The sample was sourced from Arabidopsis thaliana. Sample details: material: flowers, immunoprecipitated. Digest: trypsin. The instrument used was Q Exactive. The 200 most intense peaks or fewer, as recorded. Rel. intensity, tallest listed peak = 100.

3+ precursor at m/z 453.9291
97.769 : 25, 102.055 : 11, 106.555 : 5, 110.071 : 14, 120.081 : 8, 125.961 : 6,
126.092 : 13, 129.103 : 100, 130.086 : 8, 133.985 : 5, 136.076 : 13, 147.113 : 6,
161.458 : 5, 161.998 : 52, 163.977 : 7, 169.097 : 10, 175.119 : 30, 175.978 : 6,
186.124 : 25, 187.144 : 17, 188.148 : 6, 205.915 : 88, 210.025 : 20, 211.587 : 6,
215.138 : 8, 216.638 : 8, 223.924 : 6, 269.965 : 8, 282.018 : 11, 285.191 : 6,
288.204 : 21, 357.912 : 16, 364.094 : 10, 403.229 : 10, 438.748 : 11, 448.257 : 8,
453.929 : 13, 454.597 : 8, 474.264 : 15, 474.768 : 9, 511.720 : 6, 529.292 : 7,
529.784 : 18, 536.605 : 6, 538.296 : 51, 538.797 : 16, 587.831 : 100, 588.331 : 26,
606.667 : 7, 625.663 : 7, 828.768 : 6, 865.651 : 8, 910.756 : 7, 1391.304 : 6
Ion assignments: 175.119 (y1 +R); 216.638 (y3++ +TR); 438.748 (y7++); 474.264 (y8++ +A); 538.296 (y9++ +Q); 587.831 (y10++ +V); 186.124 (b2 +GK); 285.191 (b3 +V); 529.292 (y9-H2O++); 529.784 (y9-NH3++); 169.097 (b2-NH3); 448.257 (p-NH3+++); 453.929 (p+++); 102.055 (imm E); 474.768 (y8++ 13C); 538.797 (y9++ 13C); 588.331 (y10++ 13C)
First choice: GKVQATLTETRR, probability 0.99
Calculated monoisotopic mass: 1358.7630 Da | Precursor error: +1.8 ppm | Cleavages seen: 6 of 11 | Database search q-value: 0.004 | Precursor neutral mass: 1358.765 Da | Order taken from the database: G1-K2, T6-E9, T10-R11